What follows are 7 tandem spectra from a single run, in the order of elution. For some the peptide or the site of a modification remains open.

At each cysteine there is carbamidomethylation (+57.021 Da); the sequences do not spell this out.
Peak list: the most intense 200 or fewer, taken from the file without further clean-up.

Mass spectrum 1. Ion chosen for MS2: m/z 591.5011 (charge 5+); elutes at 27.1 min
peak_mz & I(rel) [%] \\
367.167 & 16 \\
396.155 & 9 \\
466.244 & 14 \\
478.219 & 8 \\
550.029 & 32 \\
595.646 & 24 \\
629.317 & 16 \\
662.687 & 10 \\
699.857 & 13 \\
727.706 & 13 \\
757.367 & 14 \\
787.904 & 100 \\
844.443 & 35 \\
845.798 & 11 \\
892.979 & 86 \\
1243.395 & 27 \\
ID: ASHAVYQPNGGSPISSTNKPISENRWR 90%
Modified residues: none
Residues whose order the peaks leave open: A1-A4, P8-N9, G10-S12, S15-R27
Peak labels: 367.167 -> b4; 466.244 -> b5; 595.646 -> y15+++; 629.317 -> b6; 662.687 -> y18+++; 757.367 -> b7; 787.904 -> y13++; 844.443 -> y14++; 892.979 -> y15++

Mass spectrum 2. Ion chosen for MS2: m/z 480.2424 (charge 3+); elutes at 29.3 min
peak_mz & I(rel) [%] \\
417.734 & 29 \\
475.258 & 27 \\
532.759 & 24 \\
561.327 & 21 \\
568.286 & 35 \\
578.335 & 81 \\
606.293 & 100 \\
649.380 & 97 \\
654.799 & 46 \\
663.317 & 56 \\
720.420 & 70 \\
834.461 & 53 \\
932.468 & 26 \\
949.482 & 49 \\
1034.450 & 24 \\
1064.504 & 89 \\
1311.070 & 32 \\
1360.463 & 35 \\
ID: LNFDDNAAFRQK 99%
Modified residues: none
Residues whose order the peaks leave open: F9-K12
Peak labels: 417.734 -> y7++; 532.759 -> y9++; 578.335 -> y4; 606.293 -> y10++; 649.380 -> y5; 654.799 -> y11-NH3++; 663.317 -> y11++; 720.420 -> y6; 834.461 -> y7; 932.468 -> y8-NH3; 949.482 -> y8; 1064.504 -> y9

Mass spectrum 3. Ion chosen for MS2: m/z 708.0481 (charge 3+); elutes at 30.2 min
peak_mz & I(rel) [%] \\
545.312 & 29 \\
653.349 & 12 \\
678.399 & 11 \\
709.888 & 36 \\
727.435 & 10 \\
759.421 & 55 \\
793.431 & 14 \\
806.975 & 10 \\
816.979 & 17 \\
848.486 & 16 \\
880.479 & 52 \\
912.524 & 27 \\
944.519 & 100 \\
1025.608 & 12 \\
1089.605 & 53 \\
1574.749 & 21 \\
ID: SFGAELVLTDPAKGM(ox)GGTVKK 90%
Modified residues: oxidation on M15
Residues whose order the peaks leave open: S1-F2, G3-A4, E5-L6, T9-D10, P11-K13, G14-K21
Peak labels: 545.312 -> y11++; 653.349 -> y13++; 709.888 -> y14++; 759.421 -> y15++; 793.431 -> y8; 806.975 -> y16-H2O++; 848.486 -> y17-CH4SO++; 880.479 -> y17++; 912.524 -> y19-CH4SO++; 944.519 -> y19++; 1025.608 -> y11-CH4SO; 1089.605 -> y11

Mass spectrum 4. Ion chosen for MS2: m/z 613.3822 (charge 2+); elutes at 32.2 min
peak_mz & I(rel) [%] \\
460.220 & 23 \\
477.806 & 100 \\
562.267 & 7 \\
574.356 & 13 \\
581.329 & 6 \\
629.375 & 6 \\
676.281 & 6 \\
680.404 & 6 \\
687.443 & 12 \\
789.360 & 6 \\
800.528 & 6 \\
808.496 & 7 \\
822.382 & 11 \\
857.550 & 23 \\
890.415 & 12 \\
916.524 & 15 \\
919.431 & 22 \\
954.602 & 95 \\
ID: TGLPGLIAEVKK 90%
Modified residues: none
Residues whose order the peaks leave open: T1-L3, A8-K12
Peak labels: 477.806 -> y9++; 574.356 -> y5; 581.329 -> int PGLIAE; 687.443 -> y6; 800.528 -> y7; 857.550 -> y8; 954.602 -> y9

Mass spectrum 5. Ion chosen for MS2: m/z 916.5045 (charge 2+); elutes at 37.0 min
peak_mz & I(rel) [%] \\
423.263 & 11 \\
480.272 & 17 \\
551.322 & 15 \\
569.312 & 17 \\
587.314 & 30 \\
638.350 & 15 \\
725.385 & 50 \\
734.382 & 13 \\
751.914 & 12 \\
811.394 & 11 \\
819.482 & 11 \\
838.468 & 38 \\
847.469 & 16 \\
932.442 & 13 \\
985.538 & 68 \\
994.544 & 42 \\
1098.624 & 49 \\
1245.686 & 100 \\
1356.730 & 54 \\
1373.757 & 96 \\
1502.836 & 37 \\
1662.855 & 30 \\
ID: SSGVKQFLFISSAGIYK 99%
Modified residues: none
Residues whose order the peaks leave open: S1-K5, I15-K17
Peak labels: 423.263 -> y3; 480.272 -> y4; 551.322 -> y5; 569.312 -> b6-H2O; 587.314 -> b6; 638.350 -> y6; 725.385 -> y7; 734.382 -> b7; 838.468 -> y8; 847.469 -> b8; 985.538 -> y9; 994.544 -> b9; 1098.624 -> y10; 1245.686 -> y11; 1356.730 -> y12-NH3; 1373.757 -> y12

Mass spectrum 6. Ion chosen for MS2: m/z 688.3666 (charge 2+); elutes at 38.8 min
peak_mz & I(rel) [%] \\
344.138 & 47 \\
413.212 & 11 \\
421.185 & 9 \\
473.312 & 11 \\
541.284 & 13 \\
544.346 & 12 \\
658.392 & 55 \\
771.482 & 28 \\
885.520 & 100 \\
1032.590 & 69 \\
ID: DDLFNINANIVK 99%
Modified residues: none
Residues whose order the peaks leave open: D1-L3, N9-K12
Peak labels: 473.312 -> y4; 544.346 -> y5; 658.392 -> y6; 771.482 -> y7; 885.520 -> y8; 1032.590 -> y9

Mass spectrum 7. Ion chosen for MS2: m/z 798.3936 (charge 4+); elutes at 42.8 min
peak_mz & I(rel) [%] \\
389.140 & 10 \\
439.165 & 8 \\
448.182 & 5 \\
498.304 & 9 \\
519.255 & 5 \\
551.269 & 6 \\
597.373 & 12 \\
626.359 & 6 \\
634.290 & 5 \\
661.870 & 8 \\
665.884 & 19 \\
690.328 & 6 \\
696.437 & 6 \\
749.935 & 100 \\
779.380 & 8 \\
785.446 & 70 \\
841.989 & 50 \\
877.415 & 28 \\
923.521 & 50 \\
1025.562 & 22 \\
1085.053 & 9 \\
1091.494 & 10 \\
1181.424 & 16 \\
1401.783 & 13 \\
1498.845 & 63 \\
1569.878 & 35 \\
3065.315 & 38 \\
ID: QYNLDNM(ox)MDGFYIAPAFMDKLVVHITK 60%; or QYNLDNMM(ox)DGFYIAPAFMDKLVVHITK 30%
Same sequence; the site is what is uncertain.
Peak labels under the best match: 389.140 -> b3-NH3; 498.304 -> y4; 519.255 -> b4; 597.373 -> y5; 634.290 -> b5; 665.884 -> y11++; 690.328 -> int PAFMDK; 696.437 -> y6; 749.935 -> y13++; 785.446 -> y14++; 841.989 -> y15++; 923.521 -> y16++; 1025.562 -> y18++; 1181.424 -> b10-NH3; 1401.783 -> y12; 1498.845 -> y13; 1569.878 -> y14

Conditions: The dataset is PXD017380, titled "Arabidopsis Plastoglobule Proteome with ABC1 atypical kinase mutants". Sample species: Arabidopsis thaliana. Sample details: strain: Col-0; time: 2.5 weeks growth; medium: soil, 16 hour photoperiod. Proteins were subjected to digestion with trypsin. MS instrument: Q Exactive.